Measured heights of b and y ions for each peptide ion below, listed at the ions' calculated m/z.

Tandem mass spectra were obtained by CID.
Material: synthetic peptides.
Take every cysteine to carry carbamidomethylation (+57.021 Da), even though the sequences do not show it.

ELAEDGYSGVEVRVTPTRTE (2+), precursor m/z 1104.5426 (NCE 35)
603.310/2 y5
672.367/1 y12^2
704.357/2 y6
715.884/1 y13^2
752.868/1 b14^2
797.415/2 y14^2
803.426/5 y7
825.926/100 y15^2
883.439/10 y16^2
980.492/3 b18^2
983.479/1 y18^2
1031.016/2 b19^2
1040.021/12 y19^2
1058.595/8 y9

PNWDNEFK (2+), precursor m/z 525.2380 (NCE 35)
212.103/38 b2
294.181/54 y2
398.182/12 b3
419.690/6 y6^2
423.224/4 y3
476.712/4 y7^2
513.209/33 b4
537.267/33 y4
627.252/3 b5
652.294/29 y5
756.295/28 b6
838.373/100 y6
903.363/8 b7
952.416/33 y7

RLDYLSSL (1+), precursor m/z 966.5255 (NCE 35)
385.219/100 b3
548.283/16 b4
582.313/3 y5
661.367/18 b5
748.399/15 b6
810.424/2 y7
835.431/29 b7

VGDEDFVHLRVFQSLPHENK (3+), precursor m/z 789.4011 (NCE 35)
261.156/8 y2
264.132/4 y4^2
272.124/5 b3
369.201/2 y6^2
390.198/5 y3
401.167/7 b4
412.717/3 y7^2
476.746/2 y8^2
506.740/5 b9^2
516.194/17 b5
527.257/7 y4
550.280/1 y9^2
584.791/22 b10^2
624.310/76 y5
634.325/35 b11^2
663.262/16 b6
677.865/67 y11^2
707.859/41 b12^2
734.407/70 y12^2
737.394/75 y6
762.330/21 b7
771.889/65 b13^2
802.936/86 y13^2
815.405/22 b14^2
824.426/23 y7
852.471/88 y14^2
871.947/64 b15^2
899.389/30 b8
920.473/5 b16^2
926.005/100 y15^2
952.485/17 y8
983.518/84 y16^2
989.003/28 b17^2
1012.473/20 b9
1048.040/32 y17^2
1053.524/64 b18^2
1099.553/18 y9
1105.553/31 y18^2
1110.545/20 b19^2
1134.064/67 y19^2
1168.575/2 b10
1198.621/8 y10
1267.643/2 b11
1742.886/4 b15

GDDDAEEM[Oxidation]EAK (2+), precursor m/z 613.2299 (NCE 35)
218.150/8 y2
288.083/14 b3
347.193/8 y3
403.110/21 b4
469.692/3 y8^2
474.147/40 b5
494.228/35 y4
527.206/47 y9^2
584.719/24 y10^2
603.189/27 b6
623.271/74 y5
732.232/20 b7
752.313/100 y6
823.350/59 y7
879.267/12 b8
938.377/28 y8
1008.310/11 b9
1053.404/9 y9
1079.347/30 b10

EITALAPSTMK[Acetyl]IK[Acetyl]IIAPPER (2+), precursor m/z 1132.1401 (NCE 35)
401.214/1 y3
498.267/100 y4
528.303/2 b5
569.304/26 y5
599.340/7 b6
682.388/10 y6
795.472/14 y7
832.974/4 y14^2
868.492/3 y15^2
965.578/12 y8
1015.513/1 b10
1078.662/6 y9
1185.618/2 b11
1248.767/5 y10
1298.702/5 b12
1379.808/3 y11
1468.808/7 b13
1480.856/2 y12
1581.892/7 b14
1664.940/34 y14
1694.976/17 b15
1735.978/6 y15
1766.013/55 b16

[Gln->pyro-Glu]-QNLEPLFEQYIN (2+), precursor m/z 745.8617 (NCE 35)
246.145/2 y2
339.166/15 b3
409.208/4 y3
468.209/37 b4
537.267/7 y4
565.262/3 b5
666.309/44 y5
678.346/16 b6
813.378/12 y6
825.414/34 b7
926.462/2 y7
954.457/4 b8
1023.515/100 y8
1082.515/4 b9
1152.557/5 y9
1245.579/8 b10
1358.663/35 b11

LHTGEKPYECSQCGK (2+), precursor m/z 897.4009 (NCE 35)
251.150/2 b2
352.198/6 b3
364.165/8 y3
492.223/4 y4
538.262/16 b5
579.255/5 y5
628.774/2 y10^2
666.357/18 b6
715.822/3 b12^2
721.806/3 y12^2
739.286/19 y6
763.410/6 b7
772.329/50 y13^2
795.837/4 b13^2
824.348/9 b14^2
840.859/18 y14^2
868.329/10 y7
926.473/5 b8
1031.392/3 y8
1055.516/11 b9
1128.445/100 y9
1215.546/5 b10
1256.540/23 y10
1302.578/4 b11
1385.582/4 y11
1430.637/10 b12
1442.604/20 y12
1543.652/18 y13
1590.667/2 b13

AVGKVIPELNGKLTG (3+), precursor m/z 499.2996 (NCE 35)
171.113/11 b2
177.087/3 y2
228.134/3 b3
284.694/2 b6^2
295.169/13 y6^2
333.221/7 b7^2
351.711/36 y7^2
356.229/3 b4
397.742/42 b8^2
416.232/1 y8^2
418.266/6 y4
454.284/73 b9^2
455.298/50 b5
464.759/100 y9^2
475.287/53 y5
511.306/13 b10^2
521.301/5 y10^2
539.816/6 b11^2
568.382/65 b6
570.835/7 y11^2
589.330/92 y6
603.864/6 b12^2
634.882/4 y12^2
660.406/22 b13^2
663.393/64 y13^2
665.434/5 b7
702.414/27 y7
710.930/57 b14^2
712.927/4 y14^2
794.477/53 b8
831.457/2 y8
907.561/8 b9

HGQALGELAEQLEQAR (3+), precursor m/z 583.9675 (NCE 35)
175.119/6 y1
187.611/2 y3^2
197.595/1 b4^2
246.156/22 y2
254.137/1 b5^2
282.648/1 b6^2
308.674/4 y5^2
323.146/2 b3
347.169/4 b7^2
372.704/5 y6^2
374.215/33 y3
394.183/2 b4
403.711/23 b8^2
437.225/9 y7^2
439.230/45 b9^2
472.743/9 y8^2
503.257/94 y4
507.267/11 b5
529.285/8 y9^2
564.289/17 b6
567.781/33 b11^2
616.341/32 y5
622.318/3 y11^2
624.323/100 b12^2
678.859/2 y12^2
688.844/59 b13^2
693.331/26 b7
714.378/2 y13^2
744.400/28 y6
752.873/52 b14^2
778.407/2 y14^2
788.392/74 b15^2
806.416/21 b8
873.442/19 y7
877.453/17 b9
944.480/7 y8
1006.495/4 b10
1134.554/6 b11

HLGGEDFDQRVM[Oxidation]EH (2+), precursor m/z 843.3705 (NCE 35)
251.150/10 b2
494.236/7 b5
609.263/23 b6
661.278/7 y10^2
687.324/7 y5
701.314/7 b12^2
718.299/47 y12^2
756.331/10 b7
765.836/60 b13^2
774.841/100 y13^2
815.383/73 y6
871.358/83 b8
930.410/7 y7
999.417/7 b9
1077.478/27 y8
1155.518/3 b10
1192.505/7 y9
1254.586/7 b11
1435.591/33 y12
1530.664/3 b13

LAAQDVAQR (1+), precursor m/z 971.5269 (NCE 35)
303.178/1 y2
374.215/4 y3
384.224/2 b4
473.283/100 y4
499.251/5 b5
588.310/9 y5
598.320/6 b6
669.357/6 b7
716.369/3 y6
787.406/8 y7
797.415/5 b8
858.443/5 y8